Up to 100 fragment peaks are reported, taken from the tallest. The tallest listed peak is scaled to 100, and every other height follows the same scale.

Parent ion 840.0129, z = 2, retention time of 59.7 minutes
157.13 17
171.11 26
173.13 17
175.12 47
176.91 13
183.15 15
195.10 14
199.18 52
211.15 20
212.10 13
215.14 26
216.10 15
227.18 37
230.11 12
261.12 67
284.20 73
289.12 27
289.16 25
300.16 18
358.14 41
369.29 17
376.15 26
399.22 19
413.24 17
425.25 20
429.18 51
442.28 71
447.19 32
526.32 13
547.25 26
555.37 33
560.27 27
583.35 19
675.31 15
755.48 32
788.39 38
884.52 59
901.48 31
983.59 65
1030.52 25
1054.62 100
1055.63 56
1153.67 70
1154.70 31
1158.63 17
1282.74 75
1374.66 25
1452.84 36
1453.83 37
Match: ILGIEVAVESLLPGIR
ID confidence: firm, 99%
Mods: none
Monoisotopic mass: 1678.0029 Da
Intensity explained: 50%
Residues whose order the peaks leave open: S10-L11, P13-I15
Explained peaks:
m/z 171.11: internal LG
m/z 175.12: y1
m/z 183.15: internal LP-CO
m/z 199.18: a2
m/z 211.15: internal LP
m/z 227.18: b2
m/z 284.20: b3
m/z 300.16: internal GIE
m/z 399.22: internal GIEV
m/z 413.24: internal LGIE
m/z 425.25: y4-NH3
m/z 442.28: y4
m/z 526.32: b5
m/z 555.37: y5
m/z 755.48: y7
m/z 884.52: y8
m/z 983.59: y9
m/z 1054.62: y10
m/z 1282.74: y12
m/z 1452.84: y14

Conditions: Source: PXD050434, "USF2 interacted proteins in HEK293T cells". Sample organism: Homo sapiens. Recorded for this sample: strain: HEK293T; material: cells; genotype: overexpression of GFP-USF2; treatment: GFP-Trap pull-down (bait GFP-USF2); extract: GFP-Trap eluate. The sample was digested using trypsin. The mass spectrometer used was Orbitrap Exploris 240, with HCD as the fragmentation method.